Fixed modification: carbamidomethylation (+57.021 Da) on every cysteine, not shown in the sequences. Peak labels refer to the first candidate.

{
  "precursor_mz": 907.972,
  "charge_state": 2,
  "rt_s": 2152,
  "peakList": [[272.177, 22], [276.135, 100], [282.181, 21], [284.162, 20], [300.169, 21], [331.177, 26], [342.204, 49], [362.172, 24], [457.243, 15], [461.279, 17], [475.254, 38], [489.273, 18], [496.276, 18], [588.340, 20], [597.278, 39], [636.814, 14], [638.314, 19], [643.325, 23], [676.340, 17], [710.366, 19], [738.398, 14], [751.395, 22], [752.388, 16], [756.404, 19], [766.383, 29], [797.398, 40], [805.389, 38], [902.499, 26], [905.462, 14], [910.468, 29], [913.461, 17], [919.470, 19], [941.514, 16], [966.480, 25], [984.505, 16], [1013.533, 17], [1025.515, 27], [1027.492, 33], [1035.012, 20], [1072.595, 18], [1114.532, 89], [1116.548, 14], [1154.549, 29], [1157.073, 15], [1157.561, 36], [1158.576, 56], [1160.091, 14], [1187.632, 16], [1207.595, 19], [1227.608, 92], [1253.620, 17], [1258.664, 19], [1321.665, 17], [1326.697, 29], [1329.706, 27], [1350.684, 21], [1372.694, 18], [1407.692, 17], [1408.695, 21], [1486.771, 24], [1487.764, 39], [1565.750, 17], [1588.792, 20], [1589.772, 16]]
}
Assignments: 766.383: y7 | 913.461: y8 | 1027.492: y9 | 1114.532: y10 | 1227.608: y11 | 1326.697: y12 | 1588.792: y14 | 342.204: b3 | 489.273: b4 | 588.340: b5 | 902.499: b8 | 1321.665: b12 | 461.279: a4 | 362.172: internal DFV | 475.254: internal IDFV
Rank 1: IIDFVLSNFANSGVYR (prob. 0.99)
PTMs: none; Monoisotopic mass: 1813.9363 Da; Intensity explained: 31%; Bonds covered: 9 of 15; From protein: Glucose-1-phosphate adenylyltransferase (glgC, Q1DC47); Protein positions: 37-52; Neutral mass: 1813.929 Da; Stretches of unproven order: A10-S12, G13-R16

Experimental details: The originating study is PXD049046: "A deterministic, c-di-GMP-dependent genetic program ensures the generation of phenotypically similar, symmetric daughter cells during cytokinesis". The sample under study is from Myxococcus xanthus. Experimental condition: material: cells; treatment: biotin 100 µM and cephalexin 35 µg/ml; time: 4 h; medium: 1% CTT liquid medium; extract: streptavidin enrichment of biotinylated proteins, on-bead tryptic digest. The enzyme used for digestion was trypsin. Instrument: Orbitrap Exploris 480 (fragmentation by HCD).